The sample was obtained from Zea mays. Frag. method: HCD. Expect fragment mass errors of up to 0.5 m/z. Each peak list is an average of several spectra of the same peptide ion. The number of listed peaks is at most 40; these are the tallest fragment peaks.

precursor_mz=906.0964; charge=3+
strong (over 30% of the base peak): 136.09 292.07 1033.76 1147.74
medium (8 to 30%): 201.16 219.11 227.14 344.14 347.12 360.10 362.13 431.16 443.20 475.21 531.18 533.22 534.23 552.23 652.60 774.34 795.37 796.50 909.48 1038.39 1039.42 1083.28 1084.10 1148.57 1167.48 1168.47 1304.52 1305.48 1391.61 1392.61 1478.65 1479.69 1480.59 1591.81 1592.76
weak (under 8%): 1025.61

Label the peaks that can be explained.
136.09: Y immonium; 292.07: b3+; 531.18: y13+++; 533.22: y4+; 552.23: b5+; 795.37: y6+; 796.50: y13++; 909.48: y7+; 1033.76: y17++; 1038.39: y8+; 1039.42: y8+ isotope; 1083.28: y18++; 1147.74: y19++; 1167.48: y9+; 1168.47: y9+ isotope; 1304.52: y10+; 1305.48: y10+ isotope; 1391.61: y11+; 1392.61: y11+ isotope; 1478.65: y12+; 1479.69: y12+ isotope; 1591.81: y13+; 1592.76: y13+ isotope

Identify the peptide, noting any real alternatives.
AGYMEVLTFILSSHEENFDMLNR (0.99)

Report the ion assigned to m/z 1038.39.
m/z 1038.39 is y8+: the last 8 residues (ENFDMLNR), charge 1+.

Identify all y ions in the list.
y4, y6, y7, y8, y9, y10, y11, y12, y13, y17, y18 and y19.